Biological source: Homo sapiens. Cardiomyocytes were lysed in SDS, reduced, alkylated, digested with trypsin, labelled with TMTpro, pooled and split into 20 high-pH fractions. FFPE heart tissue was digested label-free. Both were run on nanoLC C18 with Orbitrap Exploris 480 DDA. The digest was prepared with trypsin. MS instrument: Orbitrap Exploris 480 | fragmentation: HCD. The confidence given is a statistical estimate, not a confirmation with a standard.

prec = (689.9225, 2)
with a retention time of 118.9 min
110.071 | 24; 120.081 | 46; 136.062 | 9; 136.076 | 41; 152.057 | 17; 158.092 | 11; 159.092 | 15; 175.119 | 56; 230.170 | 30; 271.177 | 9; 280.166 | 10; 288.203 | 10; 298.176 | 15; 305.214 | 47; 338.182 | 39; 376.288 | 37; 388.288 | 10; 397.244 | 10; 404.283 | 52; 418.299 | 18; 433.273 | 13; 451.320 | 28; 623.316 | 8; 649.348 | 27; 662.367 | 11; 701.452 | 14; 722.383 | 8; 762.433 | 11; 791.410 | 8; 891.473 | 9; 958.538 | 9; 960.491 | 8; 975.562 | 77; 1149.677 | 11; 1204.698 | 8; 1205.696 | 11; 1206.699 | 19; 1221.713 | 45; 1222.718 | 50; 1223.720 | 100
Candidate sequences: {"[TMTpro]-VPSLVGSFIR": 0.90}
Molecular formula: C58[13C]7H108N14[15N]2O16 | Monoisotopic mass: 1377.8305 Da | Mass error: -0.0 ppm | Matched intensity: 41% | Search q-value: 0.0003 | Source protein: Glutathione S-transferase omega-1 (GSTO1, P78417) | Position in protein: 123-132 | Stretches of unproven order: P2-L4, V5-F8
Fragment ions:
  120.081 imm. F
  158.092 y1-NH3
  175.119 y1
  271.177 y2-NH3
  280.166 int. PSL-H2O
  288.203 y2
  298.176 int. PSL
  305.214 intact tag
  376.288 a1
  397.244 int. PSLV
  404.283 b1
  701.452 b4
  958.538 y9-NH3
  975.562 y9
Another precursor seems to contribute: [TMTpro]-QSELESIQEVLGDYR, charge 3, m/z 690.69; its peaks: y2 338.182, y5 623.316, b3 649.348, y6 722.383, b4 762.433, b5 891.473